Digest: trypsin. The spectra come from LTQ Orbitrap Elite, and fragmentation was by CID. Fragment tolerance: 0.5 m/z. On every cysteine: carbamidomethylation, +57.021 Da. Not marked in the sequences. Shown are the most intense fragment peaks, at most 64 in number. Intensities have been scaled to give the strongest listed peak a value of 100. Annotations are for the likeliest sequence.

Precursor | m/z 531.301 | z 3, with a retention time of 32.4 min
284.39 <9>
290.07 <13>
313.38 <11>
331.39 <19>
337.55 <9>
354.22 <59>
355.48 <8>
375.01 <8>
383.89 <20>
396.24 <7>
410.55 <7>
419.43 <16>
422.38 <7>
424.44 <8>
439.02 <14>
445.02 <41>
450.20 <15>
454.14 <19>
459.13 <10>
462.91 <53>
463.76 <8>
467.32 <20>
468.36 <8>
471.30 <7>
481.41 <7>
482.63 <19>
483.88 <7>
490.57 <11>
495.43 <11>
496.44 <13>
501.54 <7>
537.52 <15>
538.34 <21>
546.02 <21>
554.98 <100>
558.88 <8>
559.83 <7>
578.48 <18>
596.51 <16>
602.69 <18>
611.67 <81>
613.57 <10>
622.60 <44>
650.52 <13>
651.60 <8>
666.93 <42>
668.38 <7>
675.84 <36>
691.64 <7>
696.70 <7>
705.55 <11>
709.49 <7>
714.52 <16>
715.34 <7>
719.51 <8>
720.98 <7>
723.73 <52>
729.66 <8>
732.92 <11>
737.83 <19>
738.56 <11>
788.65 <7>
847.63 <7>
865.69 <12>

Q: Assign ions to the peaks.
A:
- y3, 331.39
- b3-NH3, 354.22
- y6++, 355.48
- y7++, 383.89
- y8-H2O++, 410.55
- y8++, 419.43
- y9++, 462.91
- b4-NH3, 467.32
- b4-NH3 M+1, 468.36
- b5-NH3, 538.34
- y11++, 554.98
- y5-H2O, 578.48
- y5, 596.51
- y12++, 611.67
- b12-H2O++, 622.60
- b6-H2O, 650.52
- b6, 668.38
- y13++, 675.84
- y6-H2O, 691.64
- y6, 709.49
- b14++, 723.73
- y14++, 732.92

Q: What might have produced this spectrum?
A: QNQLALSAGLHKPSK
Confidence: very strong, 99%
Alternative assignments: nothing close

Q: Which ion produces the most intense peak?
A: The peak at m/z 554.98 is assigned to y11++, which represents the last 11 residues (ALSAGLHKPSK), charge 2+.

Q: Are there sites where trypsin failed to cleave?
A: None were missed.